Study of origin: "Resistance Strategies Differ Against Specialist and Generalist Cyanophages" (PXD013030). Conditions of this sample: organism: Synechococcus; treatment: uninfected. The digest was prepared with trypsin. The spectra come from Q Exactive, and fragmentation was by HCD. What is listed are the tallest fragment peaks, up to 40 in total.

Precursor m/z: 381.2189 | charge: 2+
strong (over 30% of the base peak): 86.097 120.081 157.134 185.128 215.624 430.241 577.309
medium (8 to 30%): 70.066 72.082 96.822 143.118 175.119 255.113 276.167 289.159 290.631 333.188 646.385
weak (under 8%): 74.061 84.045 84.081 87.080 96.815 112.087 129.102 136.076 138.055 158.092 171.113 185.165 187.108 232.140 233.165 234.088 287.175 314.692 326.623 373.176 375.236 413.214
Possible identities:
#1 ALFPSAR (90%)
Mass error: +0.1 ppm | Bond coverage: 4 of 6 | Stretches of unproven order: A1-L2, S5-A6
Fragment annotation:
imm P: 70.066
imm L/I: 86.097
imm R-NH3: 112.087
imm F: 120.081
a(2): 157.134
y(1)-NH3: 158.092
y(1): 175.119
b(2): 185.128
y(4)^2: 215.624
y(5)^2: 289.159
y(3): 333.188
y(4)-NH3: 413.214
y(4): 430.241
y(5): 577.309